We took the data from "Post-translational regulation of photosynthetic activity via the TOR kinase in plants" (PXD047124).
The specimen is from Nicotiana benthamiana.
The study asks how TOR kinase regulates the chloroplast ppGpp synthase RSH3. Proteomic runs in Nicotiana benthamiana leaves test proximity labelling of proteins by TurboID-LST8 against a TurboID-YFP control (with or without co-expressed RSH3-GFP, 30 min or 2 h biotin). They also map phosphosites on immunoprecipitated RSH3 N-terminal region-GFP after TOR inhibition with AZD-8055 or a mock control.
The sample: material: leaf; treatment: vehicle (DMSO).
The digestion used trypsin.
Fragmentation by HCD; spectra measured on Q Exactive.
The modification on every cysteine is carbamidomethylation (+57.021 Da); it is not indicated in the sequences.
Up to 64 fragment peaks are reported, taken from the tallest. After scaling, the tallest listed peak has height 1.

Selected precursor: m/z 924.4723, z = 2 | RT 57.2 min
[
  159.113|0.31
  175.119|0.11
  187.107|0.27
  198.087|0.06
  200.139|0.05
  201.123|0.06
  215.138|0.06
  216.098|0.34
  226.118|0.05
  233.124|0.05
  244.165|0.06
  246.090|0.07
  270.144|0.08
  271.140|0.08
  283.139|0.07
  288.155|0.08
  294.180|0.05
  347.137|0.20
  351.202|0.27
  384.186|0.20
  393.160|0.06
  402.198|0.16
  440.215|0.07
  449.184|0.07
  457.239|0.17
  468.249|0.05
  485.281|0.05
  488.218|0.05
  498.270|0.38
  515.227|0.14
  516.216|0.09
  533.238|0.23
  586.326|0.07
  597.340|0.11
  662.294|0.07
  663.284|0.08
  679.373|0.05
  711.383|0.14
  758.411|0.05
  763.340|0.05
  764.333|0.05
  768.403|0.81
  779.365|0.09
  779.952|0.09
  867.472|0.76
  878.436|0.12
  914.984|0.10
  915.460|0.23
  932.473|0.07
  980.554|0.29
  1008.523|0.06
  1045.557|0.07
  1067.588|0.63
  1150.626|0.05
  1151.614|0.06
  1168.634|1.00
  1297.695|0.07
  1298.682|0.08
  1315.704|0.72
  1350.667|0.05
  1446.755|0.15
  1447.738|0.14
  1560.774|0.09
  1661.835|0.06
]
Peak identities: y2 (294.180), y3 (351.202), y4 (498.270), y5 (597.340), y6 (711.383), y7 (768.403), y8 (867.472), y9 (980.554), y10 (1067.588), y11 (1168.634), y12 (1315.704), y13 (1446.755), y14 (1560.774), y15 (1661.835), b2 (187.107), b3 (288.155), b4 (402.198), b5 (533.238), b13 (1350.667), y11-H2O (1150.626), y11-NH3 (1151.614), y12-H2O (1297.695), y12-NH3 (1298.682), b3-H2O (270.144), b4-H2O (384.186), b5-H2O (515.227), b5-NH3 (516.216), b6-H2O (662.294), b6-NH3 (663.284), b7-H2O (763.340), b7-NH3 (764.333), a2 (159.113), p-H2O^2 (915.460), internal-TN-H2O (198.087), internal-VT (201.123), internal-TN (216.098), internal-NM (246.090), internal-VGN (271.140), internal-TNM (347.137), internal-NMF (393.160)
Best match: SVTNMFTSIVGNVFGFK
Confidence: 0.99
Mods: none
Chemical formula: C85H130N20O24S
Mass error: +0.7 ppm
Matched intensity: 83%
Bonds covered: 14 of 16
Cleavage: one end was not made by the enzyme
Residues the ladder does not order: S1-V2, F16-K17